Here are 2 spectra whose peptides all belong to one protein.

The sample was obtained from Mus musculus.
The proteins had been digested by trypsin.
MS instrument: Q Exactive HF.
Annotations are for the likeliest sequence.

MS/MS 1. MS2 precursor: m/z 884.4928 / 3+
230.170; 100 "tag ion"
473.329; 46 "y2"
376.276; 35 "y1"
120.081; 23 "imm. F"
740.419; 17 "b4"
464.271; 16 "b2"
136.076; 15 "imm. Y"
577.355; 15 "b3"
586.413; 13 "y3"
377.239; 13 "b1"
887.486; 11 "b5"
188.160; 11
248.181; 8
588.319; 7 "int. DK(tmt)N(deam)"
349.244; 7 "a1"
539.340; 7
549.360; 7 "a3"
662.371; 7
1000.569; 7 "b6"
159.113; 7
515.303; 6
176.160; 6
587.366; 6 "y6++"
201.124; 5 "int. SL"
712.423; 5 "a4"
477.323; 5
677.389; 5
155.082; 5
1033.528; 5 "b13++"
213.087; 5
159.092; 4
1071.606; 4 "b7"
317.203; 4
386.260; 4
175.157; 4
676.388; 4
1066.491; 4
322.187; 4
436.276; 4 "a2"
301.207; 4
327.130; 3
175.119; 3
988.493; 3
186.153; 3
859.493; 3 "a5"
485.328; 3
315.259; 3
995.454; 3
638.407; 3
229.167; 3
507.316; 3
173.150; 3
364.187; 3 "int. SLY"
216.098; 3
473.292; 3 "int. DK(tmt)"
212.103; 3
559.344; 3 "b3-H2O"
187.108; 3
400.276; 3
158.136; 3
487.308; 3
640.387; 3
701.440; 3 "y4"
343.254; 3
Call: (tmt)-FSLYFLAYEDK(tmt)N(deam)DIPK(tmt), 0.98

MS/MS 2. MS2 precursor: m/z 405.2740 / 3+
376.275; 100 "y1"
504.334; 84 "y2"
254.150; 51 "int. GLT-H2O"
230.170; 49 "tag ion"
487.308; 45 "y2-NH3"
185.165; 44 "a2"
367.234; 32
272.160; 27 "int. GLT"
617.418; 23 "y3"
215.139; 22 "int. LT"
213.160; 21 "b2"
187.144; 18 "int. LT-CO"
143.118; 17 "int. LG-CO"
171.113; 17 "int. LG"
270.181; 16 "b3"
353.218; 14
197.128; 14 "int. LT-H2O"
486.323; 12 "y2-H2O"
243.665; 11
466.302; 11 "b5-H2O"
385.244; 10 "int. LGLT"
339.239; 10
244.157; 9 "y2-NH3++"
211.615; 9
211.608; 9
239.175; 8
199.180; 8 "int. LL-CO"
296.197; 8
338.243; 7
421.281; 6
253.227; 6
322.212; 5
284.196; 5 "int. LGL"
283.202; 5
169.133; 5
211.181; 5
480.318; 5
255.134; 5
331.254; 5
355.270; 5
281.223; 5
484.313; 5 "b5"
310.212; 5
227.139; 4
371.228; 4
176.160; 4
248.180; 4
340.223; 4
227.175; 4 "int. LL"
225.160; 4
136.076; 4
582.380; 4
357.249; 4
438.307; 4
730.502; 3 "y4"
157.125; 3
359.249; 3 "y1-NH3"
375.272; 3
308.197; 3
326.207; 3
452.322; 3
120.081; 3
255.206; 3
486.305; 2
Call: VLGLTLLQK(tmt), 0.95

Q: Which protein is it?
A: Lactoylglutathione lyase (Glo1, Q9CPU0).

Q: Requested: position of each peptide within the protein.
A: VLGLTLLQK (52-60), FSLYFLAYEDKNDIPK (68-83).

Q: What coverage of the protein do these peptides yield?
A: 25 of the 184 residues, or 14%.